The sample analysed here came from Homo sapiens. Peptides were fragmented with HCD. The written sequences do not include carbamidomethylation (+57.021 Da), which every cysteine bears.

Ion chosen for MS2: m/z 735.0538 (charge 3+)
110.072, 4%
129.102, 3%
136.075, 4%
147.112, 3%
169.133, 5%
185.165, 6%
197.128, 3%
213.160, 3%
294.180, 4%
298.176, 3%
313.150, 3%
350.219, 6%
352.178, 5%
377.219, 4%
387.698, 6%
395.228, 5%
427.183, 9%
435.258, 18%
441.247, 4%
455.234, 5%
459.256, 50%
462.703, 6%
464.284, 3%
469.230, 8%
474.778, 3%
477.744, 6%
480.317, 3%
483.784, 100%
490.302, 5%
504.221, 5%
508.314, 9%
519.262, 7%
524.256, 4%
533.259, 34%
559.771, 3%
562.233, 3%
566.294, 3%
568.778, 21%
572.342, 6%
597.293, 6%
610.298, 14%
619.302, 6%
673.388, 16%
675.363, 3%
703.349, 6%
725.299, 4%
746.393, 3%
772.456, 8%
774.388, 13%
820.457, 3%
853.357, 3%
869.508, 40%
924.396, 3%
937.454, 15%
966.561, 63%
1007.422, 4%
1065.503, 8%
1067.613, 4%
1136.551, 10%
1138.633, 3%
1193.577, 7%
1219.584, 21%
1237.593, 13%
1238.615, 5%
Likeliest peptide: LVHTDHAYQATPPVTIPGSAK
Assignment confidence: high, 99%
Elemental formula: C99H155N27O30; Theoretical neutral mass: 2202.1433 Da; Error: -1.7 ppm; Share of listed intensity explained: 86%; Source protein: Zinc finger protein 704 (ZNF704, Q6ZNC4); Protein positions: 301-321; Species: Homo sapiens; Measured neutral mass: 2202.140 Da; Order not shown by the fragments: L1-V2, T4-D5, P17-A20
Fragment ions: 147.112 (y1), 459.256 (y5), 572.342 (y6), 673.388 (y7), 772.456 (y8), 869.508 (y9), 435.258 (y9^2), 966.561 (y10), 483.784 (y10^2), 1067.613 (y11), 213.160 (b2), 350.219 (b3), 566.294 (b5), 703.349 (b6), 352.178 (b6^2), 774.388 (b7), 387.698 (b7^2), 937.454 (b8), 469.230 (b8^2), 1065.503 (b9), 533.259 (b9^2), 1136.551 (b10), 568.778 (b10^2), 1237.593 (b11), 619.302 (b11^2), 129.102 (y1-18), 441.247 (y5-18), 474.778 (y10-18^2), 524.256 (b9-18^2), 559.771 (b10-18^2), 1219.584 (b11-18), 610.298 (b11-18^2), 185.165 (a2), 746.393 (a7), 169.133 (int(PV-28)), 197.128 (int(PV)), 294.180 (int(PPV)), 298.176 (int(PVT)), 313.150 (int(PGSA)), 395.228 (int(TPPV)), 508.314 (int(PPVTI)), 110.072 (imm. H), 136.075 (imm. Y)